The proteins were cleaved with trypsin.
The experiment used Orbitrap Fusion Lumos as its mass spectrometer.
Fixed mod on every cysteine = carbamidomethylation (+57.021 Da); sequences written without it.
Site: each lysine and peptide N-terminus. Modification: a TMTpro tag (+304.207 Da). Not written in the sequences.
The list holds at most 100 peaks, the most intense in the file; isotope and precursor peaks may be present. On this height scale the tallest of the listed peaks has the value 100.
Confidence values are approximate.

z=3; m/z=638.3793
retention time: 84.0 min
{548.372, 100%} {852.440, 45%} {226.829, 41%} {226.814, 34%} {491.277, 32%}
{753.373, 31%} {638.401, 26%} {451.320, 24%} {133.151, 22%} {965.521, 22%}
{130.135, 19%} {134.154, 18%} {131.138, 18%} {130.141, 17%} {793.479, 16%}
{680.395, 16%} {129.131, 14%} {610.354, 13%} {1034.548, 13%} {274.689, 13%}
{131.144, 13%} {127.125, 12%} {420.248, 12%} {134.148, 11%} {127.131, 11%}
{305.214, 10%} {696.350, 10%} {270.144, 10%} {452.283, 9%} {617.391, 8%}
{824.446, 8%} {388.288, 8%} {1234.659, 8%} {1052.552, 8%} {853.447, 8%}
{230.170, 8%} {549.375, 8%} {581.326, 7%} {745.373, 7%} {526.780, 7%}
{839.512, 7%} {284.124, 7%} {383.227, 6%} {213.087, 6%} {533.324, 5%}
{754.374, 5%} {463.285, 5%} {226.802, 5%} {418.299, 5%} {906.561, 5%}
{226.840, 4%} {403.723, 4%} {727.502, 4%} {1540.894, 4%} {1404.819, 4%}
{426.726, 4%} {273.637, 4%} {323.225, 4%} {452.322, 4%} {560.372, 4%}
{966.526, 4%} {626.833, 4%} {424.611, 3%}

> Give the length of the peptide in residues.
A total of 12 residues.

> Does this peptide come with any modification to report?
Reportable modification: yes; deamidation on N3.

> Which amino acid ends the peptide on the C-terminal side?
Lysine (K).

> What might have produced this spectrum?
FEN(deam)GVLSVTIPK
ID confidence: secure
Competing matches: none close

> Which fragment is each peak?
m/z 548.372: y2
m/z 852.440: b5
m/z 753.373: b4
m/z 451.320: y1
m/z 133.151: reporter ion
m/z 965.521: b6
m/z 130.135: reporter ion
m/z 134.154: reporter ion
m/z 131.138: reporter ion
m/z 130.141: reporter ion
m/z 129.131: reporter ion
m/z 1034.548: b7-H2O
m/z 274.689: y2 2+
m/z 131.144: reporter ion
m/z 127.125: reporter ion
m/z 134.148: reporter ion
m/z 127.131: reporter ion
m/z 305.214: intact tag
m/z 696.350: b3
m/z 452.283: b1
m/z 824.446: a5
m/z 1234.659: b9-H2O
m/z 1052.552: b7
m/z 853.447: b5 iso1
m/z 549.375: y2 iso1
m/z 581.326: b2
m/z 754.374: b4 iso1
m/z 452.322: y1 iso1
m/z 966.526: b6 iso1

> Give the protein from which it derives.
Small heat shock protein (hspC, Q6MPD8), residues 130 to 141.

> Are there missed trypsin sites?
None.

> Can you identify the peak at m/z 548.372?
The peak at m/z 548.372 comes from y2, that is, the last 2 residues (PK), charge 1+.

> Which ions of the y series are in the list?
y1 and y2.